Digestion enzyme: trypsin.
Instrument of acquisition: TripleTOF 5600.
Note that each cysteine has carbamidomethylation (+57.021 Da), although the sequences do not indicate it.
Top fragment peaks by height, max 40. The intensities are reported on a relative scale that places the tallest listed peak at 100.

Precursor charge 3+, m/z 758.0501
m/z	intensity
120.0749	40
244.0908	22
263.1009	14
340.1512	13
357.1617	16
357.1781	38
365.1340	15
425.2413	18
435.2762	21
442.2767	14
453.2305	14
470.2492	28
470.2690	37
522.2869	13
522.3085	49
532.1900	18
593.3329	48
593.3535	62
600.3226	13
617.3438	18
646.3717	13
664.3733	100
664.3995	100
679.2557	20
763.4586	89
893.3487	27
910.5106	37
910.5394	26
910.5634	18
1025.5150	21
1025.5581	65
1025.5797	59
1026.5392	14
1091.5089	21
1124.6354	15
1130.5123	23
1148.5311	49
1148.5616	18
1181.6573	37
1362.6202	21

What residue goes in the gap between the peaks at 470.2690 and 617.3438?
A difference of 147.0748 is observed; it matches phenylalanine (F), residue mass 147.0684.

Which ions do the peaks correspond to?
- 435.28: y3
- 522.31: y4
- 593.33: y5
- 664.37: y6
- 763.46: y7
- 910.51: y8
- 1025.56: y9
- 1124.64: y10
- 1181.66: y11
- 244.09: b2
- 357.18: b3
- 470.27: b4
- 617.34: b5
- 1091.51: b9
- 1148.53: b10
- 1362.62: b12
- 646.37: y6-18
- 340.15: b3-17
- 453.23: b4-17
- 1130.51: b10-18
- 365.13: int FGC

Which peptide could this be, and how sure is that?
1) QDLIFGCEQGVDFVAASFIR (confident, 99%)

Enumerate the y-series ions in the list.
y3, y4, y5, y6, y7, y8, y9, y10 and y11.

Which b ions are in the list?
b2, b3, b4, b5, b9, b10 and b12.

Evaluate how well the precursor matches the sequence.
Error +12.8 ppm vs. calculated m/z 758.0404.